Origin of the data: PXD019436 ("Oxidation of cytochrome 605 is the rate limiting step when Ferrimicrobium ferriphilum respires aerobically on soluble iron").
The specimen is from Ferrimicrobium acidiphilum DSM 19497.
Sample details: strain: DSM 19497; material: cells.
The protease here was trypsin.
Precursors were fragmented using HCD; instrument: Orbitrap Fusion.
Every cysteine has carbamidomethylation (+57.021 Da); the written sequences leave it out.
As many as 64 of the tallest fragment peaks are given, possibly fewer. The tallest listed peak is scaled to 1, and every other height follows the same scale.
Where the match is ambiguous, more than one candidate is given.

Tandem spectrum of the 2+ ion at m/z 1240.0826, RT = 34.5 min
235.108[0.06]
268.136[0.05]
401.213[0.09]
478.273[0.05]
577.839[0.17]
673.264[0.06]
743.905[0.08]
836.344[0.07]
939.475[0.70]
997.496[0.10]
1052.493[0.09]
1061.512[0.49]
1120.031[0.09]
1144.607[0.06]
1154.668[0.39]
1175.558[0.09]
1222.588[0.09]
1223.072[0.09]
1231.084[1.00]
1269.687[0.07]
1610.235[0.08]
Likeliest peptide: ELDEDAYSASEDLGINLSRPER, 0.90
Calculated monoisotopic mass: 2478.1510 Da
Precursor mass error: -0.2 ppm
Explained intensity: 78%
Bond coverage: 8 of 21
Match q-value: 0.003
Protein's organism: Ferrimicrobium acidiphilum
Measured neutral mass: 2478.151 Da
Order taken from the database: L2-D3, E4-D5, S8-E11, L13-R19, P20-R22
Matched peaks:
235.108[0.06] = int(AY)
268.136[0.05] = unassigned
401.213[0.09] = y3
478.273[0.05] = unassigned
577.839[0.17] = unassigned
673.264[0.06] = b6
743.905[0.08] = unassigned
836.344[0.07] = b7
939.475[0.70] = y17++
997.496[0.10] = unassigned
1052.493[0.09] = y19-H2O++
1061.512[0.49] = y19++
1120.031[0.09] = unassigned
1144.607[0.06] = unassigned
1154.668[0.39] = y10
1175.558[0.09] = y21++
1222.588[0.09] = unassigned
1223.072[0.09] = unassigned
1231.084[1.00] = p-H2O++
1269.687[0.07] = y11
1610.235[0.08] = unassigned